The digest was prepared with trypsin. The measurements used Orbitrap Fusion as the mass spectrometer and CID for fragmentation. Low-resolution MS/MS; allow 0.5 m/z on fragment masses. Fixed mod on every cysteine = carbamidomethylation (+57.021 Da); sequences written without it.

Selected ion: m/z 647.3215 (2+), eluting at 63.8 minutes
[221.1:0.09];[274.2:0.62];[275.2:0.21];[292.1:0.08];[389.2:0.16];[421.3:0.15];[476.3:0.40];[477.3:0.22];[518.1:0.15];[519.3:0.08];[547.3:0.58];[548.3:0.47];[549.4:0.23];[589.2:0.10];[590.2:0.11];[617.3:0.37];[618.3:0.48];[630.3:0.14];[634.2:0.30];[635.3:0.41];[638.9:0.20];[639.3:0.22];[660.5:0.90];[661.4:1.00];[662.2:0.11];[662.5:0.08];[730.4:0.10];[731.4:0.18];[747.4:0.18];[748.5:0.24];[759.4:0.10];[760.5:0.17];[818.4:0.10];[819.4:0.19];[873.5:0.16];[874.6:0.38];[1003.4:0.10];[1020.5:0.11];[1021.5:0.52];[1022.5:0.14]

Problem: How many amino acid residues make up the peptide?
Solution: It contains 12 residues.

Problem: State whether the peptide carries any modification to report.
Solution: No modifications to list.

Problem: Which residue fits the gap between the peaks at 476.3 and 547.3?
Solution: Difference 71.0, in line with alanine (A) (residue mass 71.0).

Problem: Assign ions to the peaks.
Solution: 274.2 (y2 +VR), 389.2 (y3 +D), 476.3 (y4 +S), 547.3 (y5 +A), 660.5 (y6 +I), 759.4 (y7 +V), 873.5 (y8 +N), 221.1 (b2 +YG), 292.1 (b3 +A), 421.3 (b4 +E), 634.2 (b6 +NV), 747.4 (b7 +I), 818.4 (b8 +A), 1020.5 (b10 +SD), 518.1 (b5-17), 617.3 (b6-17), 730.4 (b7-17), 1003.4 (b10-17)

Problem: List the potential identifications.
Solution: YGAENVIASDVR
How sure: 0.99

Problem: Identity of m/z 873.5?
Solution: The peak at m/z 873.5 comes from y8, that is, the last 8 residues (NVIASDVR), charge 1+.

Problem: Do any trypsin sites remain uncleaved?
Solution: It has none.

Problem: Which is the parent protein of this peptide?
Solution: L-threonine 3-dehydrogenase, mitochondrial (AB1Y20_014055, A0AB34IFW9), residues 39 to 50.

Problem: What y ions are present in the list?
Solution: y2, y3, y4, y5, y6, y7 and y8.